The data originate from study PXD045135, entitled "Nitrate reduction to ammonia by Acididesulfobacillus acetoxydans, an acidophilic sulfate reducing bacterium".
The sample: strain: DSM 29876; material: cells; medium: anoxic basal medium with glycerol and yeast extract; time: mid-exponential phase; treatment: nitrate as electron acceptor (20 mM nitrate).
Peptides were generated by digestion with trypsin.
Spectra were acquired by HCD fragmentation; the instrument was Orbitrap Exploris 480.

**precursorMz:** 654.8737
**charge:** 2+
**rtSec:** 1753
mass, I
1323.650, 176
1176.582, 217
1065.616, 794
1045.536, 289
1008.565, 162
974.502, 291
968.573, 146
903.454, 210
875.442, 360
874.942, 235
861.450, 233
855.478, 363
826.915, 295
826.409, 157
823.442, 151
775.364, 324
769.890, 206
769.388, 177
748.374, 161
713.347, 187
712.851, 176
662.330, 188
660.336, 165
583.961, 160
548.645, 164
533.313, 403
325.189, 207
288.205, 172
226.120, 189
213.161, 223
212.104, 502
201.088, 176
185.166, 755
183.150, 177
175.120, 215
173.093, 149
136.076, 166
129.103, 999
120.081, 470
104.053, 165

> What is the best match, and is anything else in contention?
DKPLYQYLIR
Estimated probability: 99%
Other contenders: -

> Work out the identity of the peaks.
y1 = 175.120, y2 = 288.205, y6 = 855.478, y8 = 1065.616, y8++ = 533.313, b2-H2O = 226.120, Imm-Y = 136.076
Likely interfering peptide: VIPNLTFMAAKDENELR/3 at m/z 654.35, with b2 = 213.161, y5 = 660.336, y6 = 775.364, y7 = 903.454, y8 = 974.502, y9 = 1045.536, y10 = 1176.582, y11 = 1323.650